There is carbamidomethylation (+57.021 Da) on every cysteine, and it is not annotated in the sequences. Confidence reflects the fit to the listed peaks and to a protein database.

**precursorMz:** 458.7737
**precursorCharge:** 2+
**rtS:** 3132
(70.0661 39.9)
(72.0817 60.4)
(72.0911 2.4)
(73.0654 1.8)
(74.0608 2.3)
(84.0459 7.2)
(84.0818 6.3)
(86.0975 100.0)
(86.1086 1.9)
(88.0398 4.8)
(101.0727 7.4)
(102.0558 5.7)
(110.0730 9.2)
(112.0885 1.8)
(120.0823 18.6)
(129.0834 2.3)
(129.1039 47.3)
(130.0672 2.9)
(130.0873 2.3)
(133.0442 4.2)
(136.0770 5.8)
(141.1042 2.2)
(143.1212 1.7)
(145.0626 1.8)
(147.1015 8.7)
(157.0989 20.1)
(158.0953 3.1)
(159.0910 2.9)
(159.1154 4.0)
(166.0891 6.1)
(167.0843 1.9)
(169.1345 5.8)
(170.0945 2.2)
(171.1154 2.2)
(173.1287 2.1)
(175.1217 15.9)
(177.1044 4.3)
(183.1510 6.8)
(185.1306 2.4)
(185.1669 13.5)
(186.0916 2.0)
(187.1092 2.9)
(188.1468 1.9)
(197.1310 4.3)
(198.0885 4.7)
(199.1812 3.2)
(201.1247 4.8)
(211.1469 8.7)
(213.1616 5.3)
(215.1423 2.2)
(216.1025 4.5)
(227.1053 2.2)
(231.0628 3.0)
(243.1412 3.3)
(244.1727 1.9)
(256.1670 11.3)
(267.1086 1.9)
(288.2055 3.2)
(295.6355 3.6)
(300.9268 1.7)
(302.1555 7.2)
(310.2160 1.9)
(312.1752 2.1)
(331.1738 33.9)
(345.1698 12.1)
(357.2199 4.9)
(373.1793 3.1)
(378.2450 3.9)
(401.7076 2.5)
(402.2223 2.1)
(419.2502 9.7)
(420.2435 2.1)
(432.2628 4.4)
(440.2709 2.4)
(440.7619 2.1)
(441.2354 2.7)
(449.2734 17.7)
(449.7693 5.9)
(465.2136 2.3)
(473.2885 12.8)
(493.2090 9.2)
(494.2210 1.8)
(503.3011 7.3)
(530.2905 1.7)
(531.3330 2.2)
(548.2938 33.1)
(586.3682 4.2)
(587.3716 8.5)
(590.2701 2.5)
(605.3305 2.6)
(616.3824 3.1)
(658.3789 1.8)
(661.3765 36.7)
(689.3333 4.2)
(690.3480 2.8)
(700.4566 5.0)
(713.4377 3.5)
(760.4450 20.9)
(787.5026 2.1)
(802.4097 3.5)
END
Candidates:
1. GVVLEMIR (high)
Calculated monoisotopic mass: 915.5212 Da
Precursor error: +12.7 ppm
Protein match: RuvB-like 2 (RUVBL2, Q9Y230)
Position in protein: 57-64
Species: Homo sapiens
Observed mass: 915.533 Da
Termini: one end was not made by the enzyme
Peak annotations: 175.12 = y1; 288.21 = y2; 419.25 = y3; 548.29 = y4; 661.38 = y5; 760.45 = y6; 157.10 = b2; 256.17 = b3; 158.10 = y1-NH3; 402.22 = y3-NH3; 530.29 = y4-H2O; 129.10 = a2; 449.77 = parent-H2O^2; 185.17 = internal VL-CO; 213.16 = internal VL; 72.08 = imm(V); 84.05 = imm(E-H2O); 86.10 = imm(L/I); 102.06 = imm(E); 112.09 = imm(R-NH3)

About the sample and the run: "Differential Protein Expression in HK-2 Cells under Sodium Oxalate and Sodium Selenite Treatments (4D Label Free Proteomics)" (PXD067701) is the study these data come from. In terms of species, the sample is from Homo sapiens. Conditions of this sample: strain: HK-2; material: cells. enzyme=trypsin. Fragment spectra were generated by HCD and measured on Q Exactive.